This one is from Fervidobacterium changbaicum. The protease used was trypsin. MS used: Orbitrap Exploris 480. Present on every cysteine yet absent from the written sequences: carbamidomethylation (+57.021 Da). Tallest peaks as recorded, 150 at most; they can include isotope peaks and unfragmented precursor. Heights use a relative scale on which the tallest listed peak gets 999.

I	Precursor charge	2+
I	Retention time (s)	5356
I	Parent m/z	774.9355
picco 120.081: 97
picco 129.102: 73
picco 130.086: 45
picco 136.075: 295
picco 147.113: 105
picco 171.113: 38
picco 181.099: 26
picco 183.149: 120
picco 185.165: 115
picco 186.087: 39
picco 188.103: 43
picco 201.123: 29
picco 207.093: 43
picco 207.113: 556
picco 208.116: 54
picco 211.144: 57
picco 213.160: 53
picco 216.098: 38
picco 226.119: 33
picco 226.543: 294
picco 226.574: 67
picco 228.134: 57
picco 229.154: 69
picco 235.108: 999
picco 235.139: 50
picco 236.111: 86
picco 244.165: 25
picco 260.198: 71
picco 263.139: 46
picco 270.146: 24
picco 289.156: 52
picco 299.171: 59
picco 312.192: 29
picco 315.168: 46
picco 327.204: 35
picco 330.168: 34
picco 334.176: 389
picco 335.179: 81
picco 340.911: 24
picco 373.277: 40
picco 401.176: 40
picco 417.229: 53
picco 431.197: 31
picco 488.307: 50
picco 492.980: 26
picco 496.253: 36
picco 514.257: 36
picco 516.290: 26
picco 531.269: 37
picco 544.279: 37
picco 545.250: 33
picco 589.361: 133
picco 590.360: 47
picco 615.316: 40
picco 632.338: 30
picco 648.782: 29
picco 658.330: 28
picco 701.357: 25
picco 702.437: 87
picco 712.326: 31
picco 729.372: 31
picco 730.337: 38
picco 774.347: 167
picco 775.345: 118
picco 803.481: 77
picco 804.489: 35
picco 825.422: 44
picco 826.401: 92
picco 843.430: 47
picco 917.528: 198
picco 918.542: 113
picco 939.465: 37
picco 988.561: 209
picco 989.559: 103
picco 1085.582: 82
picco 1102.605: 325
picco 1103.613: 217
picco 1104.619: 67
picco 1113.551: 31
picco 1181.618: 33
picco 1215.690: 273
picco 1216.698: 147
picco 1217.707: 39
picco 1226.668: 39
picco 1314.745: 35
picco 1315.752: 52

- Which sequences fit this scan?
  AYVLNANTLTDIIK
Reliability: 0.99

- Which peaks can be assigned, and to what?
  y1-H2O = 129.10, y1-NH3 = 130.09, Y immonium = 136.08, y1 = 147.11, internal VL-CO = 185.17, internal NA = 186.09, internal NT-CO = 188.10, a2 = 207.11, a2 13C = 208.12, internal VL = 213.16, internal NT = 216.10, internal LN = 228.13, b2 = 235.11, b2 13C = 236.11, y2 = 260.20, internal YV = 263.14, internal LNA = 299.17, internal VLN = 327.20, internal LTD = 330.17, b3 = 334.18, b3 13C = 335.18, y3 = 373.28, internal NANT = 401.18, y4 = 488.31, b5-NH3 = 544.28, y5 = 589.36, y5 13C = 590.36, b6-NH3 = 615.32, b6 = 632.34, y6 = 702.44, y7 = 803.48, y7 13C = 804.49, y8 = 917.53, y9 = 988.56, y9 13C = 989.56, y10-NH3 = 1085.58, y10 = 1102.61, y10 13C = 1103.61, y10 13C2 = 1104.62, y11 = 1215.69, y11 13C = 1216.70, y11 13C2 = 1217.71, y12 = 1314.75, y12 13C = 1315.75